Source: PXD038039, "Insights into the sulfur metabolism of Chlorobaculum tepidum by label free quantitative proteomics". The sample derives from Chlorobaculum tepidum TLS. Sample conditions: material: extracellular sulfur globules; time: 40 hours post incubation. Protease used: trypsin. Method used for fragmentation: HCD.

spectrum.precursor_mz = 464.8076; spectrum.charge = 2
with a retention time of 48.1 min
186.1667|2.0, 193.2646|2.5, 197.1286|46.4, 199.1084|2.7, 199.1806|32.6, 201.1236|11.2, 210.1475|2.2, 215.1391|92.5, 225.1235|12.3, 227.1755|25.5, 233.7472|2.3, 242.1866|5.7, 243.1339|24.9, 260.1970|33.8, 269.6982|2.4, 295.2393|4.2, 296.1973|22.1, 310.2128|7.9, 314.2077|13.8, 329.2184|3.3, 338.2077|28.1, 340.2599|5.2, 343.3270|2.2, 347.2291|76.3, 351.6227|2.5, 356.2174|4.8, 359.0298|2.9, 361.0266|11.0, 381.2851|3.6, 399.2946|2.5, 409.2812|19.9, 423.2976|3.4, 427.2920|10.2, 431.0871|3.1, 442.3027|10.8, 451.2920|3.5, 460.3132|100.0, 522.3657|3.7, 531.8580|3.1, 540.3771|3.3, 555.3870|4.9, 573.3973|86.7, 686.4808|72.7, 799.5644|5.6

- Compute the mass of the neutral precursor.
  The calculation (m/z − 1.00728) × 2 returns 927.601 Da.

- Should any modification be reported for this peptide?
  Nope.

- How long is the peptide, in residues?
  Residues: 8.

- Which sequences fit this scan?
  ELLLLSLK
Match confidence: almost certain, 99%

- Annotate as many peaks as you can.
  y2+ 260.1970, y3+ 347.2291, y4+ 460.3132, y5+ 573.3973, y6+ 686.4808, y7+ 799.5644, b2+ 243.1339, b3+ 356.2174, y2-H2O+ 242.1866, y3-H2O+ 329.2184, y4-H2O+ 442.3027, y5-H2O+ 555.3870, b2-H2O+ 225.1235, b3-H2O+ 338.2077, b4-H2O+ 451.2920, a2+ 215.1391, internal LL-CO 199.1806, internal LS 201.1236, internal LL 227.1755, internal LLS-H2O 296.1973, internal LLS 314.2077, internal LLL 340.2599, internal LLLS 427.2920

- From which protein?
  Acetolactate synthase small subunit (ilvN, Q8KER6), residues 85 to 92.

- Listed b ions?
  b2 and b3.

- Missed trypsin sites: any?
  It has none.